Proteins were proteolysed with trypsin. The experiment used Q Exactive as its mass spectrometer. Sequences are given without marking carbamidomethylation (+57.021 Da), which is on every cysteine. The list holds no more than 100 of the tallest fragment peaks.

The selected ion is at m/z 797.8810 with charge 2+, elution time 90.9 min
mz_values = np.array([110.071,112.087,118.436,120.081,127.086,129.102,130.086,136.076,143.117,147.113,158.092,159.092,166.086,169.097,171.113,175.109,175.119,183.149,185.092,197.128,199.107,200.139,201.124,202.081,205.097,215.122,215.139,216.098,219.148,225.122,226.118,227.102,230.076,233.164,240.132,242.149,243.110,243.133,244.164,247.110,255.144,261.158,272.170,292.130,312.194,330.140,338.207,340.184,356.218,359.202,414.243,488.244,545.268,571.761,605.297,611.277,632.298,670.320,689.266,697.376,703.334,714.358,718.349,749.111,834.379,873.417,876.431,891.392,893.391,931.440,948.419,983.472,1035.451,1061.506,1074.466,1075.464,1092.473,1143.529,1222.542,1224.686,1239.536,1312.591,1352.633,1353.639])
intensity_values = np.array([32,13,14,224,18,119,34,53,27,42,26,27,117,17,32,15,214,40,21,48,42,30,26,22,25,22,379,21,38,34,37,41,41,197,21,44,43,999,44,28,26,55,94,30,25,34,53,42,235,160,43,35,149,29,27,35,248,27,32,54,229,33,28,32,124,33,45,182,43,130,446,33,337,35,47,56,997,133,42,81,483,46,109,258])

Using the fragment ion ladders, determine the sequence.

The neutral mass is 1593.747 Da for the 2+ precursor at m/z 797.8810.

Reading from the C-terminal end, the y series starts at water plus a proton (19.018):
y1 175.119: +156.101 = R
y2 272.170: +97.051 = P
y3 359.202: +87.032 = S
y4 488.244: +129.042 = E
y5 545.268: +57.024 = G
y6 632.298: +87.030 = S
y7 703.334: +71.036 = A
y8 834.379: +131.045 = M
y9 891.392: +57.013 = G
y10 948.419: +57.027 = G
y11 1035.451: +87.032 = S
y12 1092.473: +57.022 = G
y13 1239.536: +147.063 = F
y14 1352.633: +113.097 = L/I
Whole peptide (MH+) minus the last y ion: 242.12 = a mass that would fit E + L/I, or K + N

b series, N-terminal residue first, counted from a proton (1.007):
b2 243.133: +242.126 = a mass that would fit E + L/I, or K + N
b3 356.218: +113.085 = L/I

Partial sequence: [242.126 Da]LFGSGGMASGESPR. Read L as L or I.

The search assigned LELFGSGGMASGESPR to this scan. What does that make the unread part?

The gap of 242.126 is LE, calculated 242.127.
Peptide mass: 1593.746 Da (calculated).

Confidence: very high
Ion assignments:
175.119  y1+
272.170  y2+
359.202  y3+
488.244  y4+
545.268  y5+
632.298  y6+
703.334  y7+
834.379  y8+
891.392  y9+
948.419  y10+
1035.451  y11+
1092.473  y12+
1239.536  y13+
1352.633  y14+
243.133  b2+
356.218  b3+
158.092  y1-NH3+
255.144  y2-NH3+
1074.466  y12-H2O+
611.277  y13-H2O++
225.122  b2-H2O+
338.207  b3-H2O+
215.139  a2+
185.092  int(SP)
202.081  int(GSG)
205.097  int(FG)
216.098  int(ASG)
233.164  int(LF-CO)
261.158  int(LF)
292.130  int(FGS)
112.087  imm. R-NH3
120.081  imm. F
1075.464  y12-H2O+ M+1